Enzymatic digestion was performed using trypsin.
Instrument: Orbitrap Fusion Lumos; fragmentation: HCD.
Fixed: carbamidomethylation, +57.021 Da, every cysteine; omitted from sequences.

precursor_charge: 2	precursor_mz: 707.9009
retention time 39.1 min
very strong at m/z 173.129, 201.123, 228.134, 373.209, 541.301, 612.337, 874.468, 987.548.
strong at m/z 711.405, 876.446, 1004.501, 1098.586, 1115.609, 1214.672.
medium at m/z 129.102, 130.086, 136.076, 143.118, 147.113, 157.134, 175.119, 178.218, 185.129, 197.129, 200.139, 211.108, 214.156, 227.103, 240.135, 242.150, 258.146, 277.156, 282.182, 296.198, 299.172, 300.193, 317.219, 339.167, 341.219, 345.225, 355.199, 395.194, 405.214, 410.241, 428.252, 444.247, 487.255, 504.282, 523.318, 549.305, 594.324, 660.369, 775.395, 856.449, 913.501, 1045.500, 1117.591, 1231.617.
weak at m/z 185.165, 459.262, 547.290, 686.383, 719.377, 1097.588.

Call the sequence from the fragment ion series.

The precursor ion (m/z 707.9009, charge 2+) has a neutral mass of 1413.787 Da.

y series | from C-terminus | start H2O + H+ (19.018):
y1 147.113: +128.095 = K
y3 373.209: +226.096 = tentatively E + P, order unknown
y4 444.247: +71.038 = A
y5 541.301: +97.054 = P
y6 612.337: +71.036 = A
y7 711.405: +99.068 = V
y8 874.468: +163.063 = Y
y9 987.548: +113.080 = L/I
y10 1115.609: +128.061 = Q
y11 1214.672: +99.063 = V
From the last y ion to the intact peptide (MH+): 200.12 = tentatively L/I + S, or T + V, order unknown

The b ions, taken from the N-terminus, build up from a proton (1.007):
b2 201.123: +200.116 = tentatively L/I + S, or T + V, order unknown
b3 300.193: +99.070 = V
b4 428.252: +128.059 = Q

Combined: [200.116]VQLYVAPA[226.096]K. These steps give only the mass of each gap. L = Leu or Ile.

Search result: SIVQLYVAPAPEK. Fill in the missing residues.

200.116 = SI (calculated 200.116)
226.096 = PE (calculated 226.095)
Calculated mass 1413.787 Da; observed 1413.787 Da.

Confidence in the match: secure
Explained peaks:
| m/z | ion |
|---|---|
| 129.102 | y1-H2O |
| 130.086 | y1-NH3 |
| 136.076 | Y immonium |
| 147.113 | y1 |
| 173.129 | a2 |
| 200.139 | internal-VQ-CO |
| 201.123 | b2 |
| 214.156 | internal-QL-CO |
| 227.103 | internal-PE |
| 228.134 | internal-VQ |
| 240.135 | internal-APA |
| 242.150 | internal-QL |
| 258.146 | y2-H2O |
| 277.156 | internal-LY |
| 282.182 | b3-H2O |
| 300.193 | b3 |
| 341.219 | internal-IVQ |
| 355.199 | y3-H2O |
| 373.209 | y3 |
| 395.194 | internal-PAPE |
| 405.214 | internal-QLY |
| 410.241 | b4-H2O |
| 428.252 | b4 |
| 444.247 | y4 |
| 504.282 | internal-VQLY |
| 541.301 | y5 |
| 549.305 | y10-H2O++ |
| 594.324 | y6-H2O |
| 612.337 | y6 |
| 686.383 | b6-H2O |
| 711.405 | y7 |
| 874.468 | y8 |
| 987.548 | y9 |
| 1098.586 | y10-NH3 |
| 1115.609 | y10 |
| 1214.672 | y11 |